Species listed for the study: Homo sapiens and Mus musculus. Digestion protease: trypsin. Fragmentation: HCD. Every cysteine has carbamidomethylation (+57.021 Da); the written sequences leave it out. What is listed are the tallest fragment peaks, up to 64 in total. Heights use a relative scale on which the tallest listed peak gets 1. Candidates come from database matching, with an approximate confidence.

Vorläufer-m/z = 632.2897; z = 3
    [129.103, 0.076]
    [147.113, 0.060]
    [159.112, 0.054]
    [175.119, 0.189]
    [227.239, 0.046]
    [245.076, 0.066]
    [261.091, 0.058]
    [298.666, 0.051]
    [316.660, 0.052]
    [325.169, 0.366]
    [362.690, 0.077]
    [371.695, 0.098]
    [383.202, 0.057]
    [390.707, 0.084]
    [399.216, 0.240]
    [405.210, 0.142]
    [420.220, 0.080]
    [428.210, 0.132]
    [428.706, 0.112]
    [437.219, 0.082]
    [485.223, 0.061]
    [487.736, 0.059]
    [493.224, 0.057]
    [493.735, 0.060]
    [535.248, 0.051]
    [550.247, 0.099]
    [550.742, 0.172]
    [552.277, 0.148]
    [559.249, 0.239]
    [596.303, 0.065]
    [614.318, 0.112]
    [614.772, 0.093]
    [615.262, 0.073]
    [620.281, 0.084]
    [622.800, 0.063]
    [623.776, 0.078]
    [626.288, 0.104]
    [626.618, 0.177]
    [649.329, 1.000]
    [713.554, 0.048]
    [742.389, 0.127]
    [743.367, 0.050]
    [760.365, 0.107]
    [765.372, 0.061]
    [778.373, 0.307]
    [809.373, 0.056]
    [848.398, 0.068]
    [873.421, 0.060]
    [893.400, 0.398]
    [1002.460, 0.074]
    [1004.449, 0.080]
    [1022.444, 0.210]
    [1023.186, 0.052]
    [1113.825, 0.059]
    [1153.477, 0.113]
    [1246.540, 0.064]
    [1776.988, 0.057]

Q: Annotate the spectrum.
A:
y(1) +R: 175.119
y(3) +TE: 405.210
y(4) +F: 552.277
y(5) +P: 649.329
y(5)²⁺: 325.169
y(6) +E: 778.373
y(7) +D: 893.400
y(8) +E: 1022.444
y(9) +M: 1153.477
b(6): 742.389
b(6)²⁺: 371.695
b(7) +M: 873.421
b(7)²⁺: 437.219
b(8) +E: 1002.460
b(9)²⁺ +D: 559.249
b(10) +E: 1246.540
b(10)²⁺: 623.776
y(4)-NH3: 535.248
y(5)-NH3²⁺: 316.660
y(6)-H2O: 760.365
b(5)-NH3²⁺: 298.666
b(6)-H2O²⁺: 362.690
b(7)-H2O²⁺: 428.210
b(7)-NH3²⁺: 428.706
b(8)-NH3²⁺: 493.224
b(9)-H2O²⁺: 550.247
b(9)-NH3²⁺: 550.742
b(10)-H2O²⁺: 614.772
b(10)-NH3²⁺: 615.262
precursor-H2O³⁺: 626.288
precursor-NH3³⁺: 626.618
int. ED: 245.076
int. EM: 261.091

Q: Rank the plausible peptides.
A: QRKAEEMEDEPFTER, confident, 99%

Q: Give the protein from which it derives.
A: Thyroid hormone receptor-associated protein 3 (Thrap3, Q569Z6, Mus musculus), residues 479 to 493.